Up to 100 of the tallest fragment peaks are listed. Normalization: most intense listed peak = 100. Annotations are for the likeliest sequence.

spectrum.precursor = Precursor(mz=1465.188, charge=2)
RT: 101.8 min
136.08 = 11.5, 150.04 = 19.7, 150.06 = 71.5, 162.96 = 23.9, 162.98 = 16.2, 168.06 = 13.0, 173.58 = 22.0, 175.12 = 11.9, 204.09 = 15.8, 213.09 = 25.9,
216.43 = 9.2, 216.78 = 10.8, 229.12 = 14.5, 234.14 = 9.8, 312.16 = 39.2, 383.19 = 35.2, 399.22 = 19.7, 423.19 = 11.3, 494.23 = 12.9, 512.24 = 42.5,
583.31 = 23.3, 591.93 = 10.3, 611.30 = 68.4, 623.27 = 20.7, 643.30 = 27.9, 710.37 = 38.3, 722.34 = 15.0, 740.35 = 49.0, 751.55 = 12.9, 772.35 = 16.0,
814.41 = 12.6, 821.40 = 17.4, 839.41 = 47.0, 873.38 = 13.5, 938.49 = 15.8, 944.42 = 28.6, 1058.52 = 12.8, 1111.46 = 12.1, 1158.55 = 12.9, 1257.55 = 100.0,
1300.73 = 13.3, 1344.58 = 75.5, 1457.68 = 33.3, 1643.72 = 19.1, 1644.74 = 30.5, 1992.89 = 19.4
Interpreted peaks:
y2: 234.14
y5: 643.30
y7: 873.38
y8: 944.42
y11: 1257.55
y12: 1344.58
y13: 1457.68
y14: 1643.72
b2: 229.12
b6: 611.30
b7: 740.35
b8: 839.41
b9: 938.49
b11: 1158.55
b4-H2O: 423.19
b7-H2O: 722.34
b8-H2O: 821.40
a6: 583.31
int PD: 213.09
int PDV: 312.16
int PDVA: 383.19
int VAEV: 399.22
int PDVAE: 512.24
imm Y: 136.08
y14 isotope: 1644.74
Rank 1: VEPDVAEVVGYQWLSPSEATEC[Methylthio]FLSK
P(correct): 0.95
Molecular formula: C131H197N29O43S2
Intensity explained: 67%
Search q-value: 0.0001
From protein: Acyl-coenzyme A diphosphatase NUDT19 (Nudt19, P11930)
Residues: 206-231
Species: Mus musculus

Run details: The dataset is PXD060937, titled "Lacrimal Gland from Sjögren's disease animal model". Species of origin: Mus musculus. The sample: material: lacrimal gland; strain: BALB/c; health: healthy control; time: 38 weeks of age; extract: urea lysate, S-Trap tryptic digest. The peptides come from proteins digested with trypsin. Acquisition details: instrument Orbitrap Fusion ETD, fragmentation HCD.